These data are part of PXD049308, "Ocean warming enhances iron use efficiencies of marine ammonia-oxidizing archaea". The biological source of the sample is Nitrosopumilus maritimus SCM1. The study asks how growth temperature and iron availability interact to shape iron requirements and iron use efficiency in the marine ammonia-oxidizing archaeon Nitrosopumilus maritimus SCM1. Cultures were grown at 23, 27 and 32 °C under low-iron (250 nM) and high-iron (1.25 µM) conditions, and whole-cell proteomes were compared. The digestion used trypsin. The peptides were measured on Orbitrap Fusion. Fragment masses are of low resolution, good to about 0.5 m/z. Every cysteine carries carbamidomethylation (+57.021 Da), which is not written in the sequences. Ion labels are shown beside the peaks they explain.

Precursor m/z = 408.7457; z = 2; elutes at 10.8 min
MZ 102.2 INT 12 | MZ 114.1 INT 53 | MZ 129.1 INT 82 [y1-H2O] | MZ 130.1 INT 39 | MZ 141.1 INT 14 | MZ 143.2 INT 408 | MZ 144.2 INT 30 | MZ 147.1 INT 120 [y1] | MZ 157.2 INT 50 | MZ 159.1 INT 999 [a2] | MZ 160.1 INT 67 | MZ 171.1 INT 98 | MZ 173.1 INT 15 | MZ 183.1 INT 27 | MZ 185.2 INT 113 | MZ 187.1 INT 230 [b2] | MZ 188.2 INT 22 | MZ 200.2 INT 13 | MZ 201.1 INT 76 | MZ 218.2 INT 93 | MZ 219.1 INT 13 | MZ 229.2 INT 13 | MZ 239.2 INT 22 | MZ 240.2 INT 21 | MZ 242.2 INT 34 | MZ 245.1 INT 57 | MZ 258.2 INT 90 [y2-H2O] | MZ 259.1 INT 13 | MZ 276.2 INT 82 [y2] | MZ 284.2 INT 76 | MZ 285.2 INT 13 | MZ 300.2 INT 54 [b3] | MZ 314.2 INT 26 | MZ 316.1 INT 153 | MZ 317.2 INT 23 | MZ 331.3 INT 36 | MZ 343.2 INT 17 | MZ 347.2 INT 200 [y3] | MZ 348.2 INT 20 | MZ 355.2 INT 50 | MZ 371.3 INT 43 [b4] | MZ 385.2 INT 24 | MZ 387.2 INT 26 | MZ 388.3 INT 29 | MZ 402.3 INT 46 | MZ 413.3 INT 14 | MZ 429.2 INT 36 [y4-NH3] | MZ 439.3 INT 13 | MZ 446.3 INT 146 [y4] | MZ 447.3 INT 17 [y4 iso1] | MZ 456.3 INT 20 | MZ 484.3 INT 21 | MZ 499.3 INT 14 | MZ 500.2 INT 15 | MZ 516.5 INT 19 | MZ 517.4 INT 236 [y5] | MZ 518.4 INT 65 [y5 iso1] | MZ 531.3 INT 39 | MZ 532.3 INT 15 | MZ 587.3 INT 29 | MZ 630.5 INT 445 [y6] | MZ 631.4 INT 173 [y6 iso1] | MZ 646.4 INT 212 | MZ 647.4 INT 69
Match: SVLAVAEK [very high]
Mods: none
Chemical formula: C36H65N9O12
Calculated mass: 815.4753 Da
Bonds covered: 6 of 7
Source protein: Thermosome (Nmar_1792, A9A3Y8)
Organism: Nitrosopumilus maritimus
Residues whose order the peaks leave open: S1-V2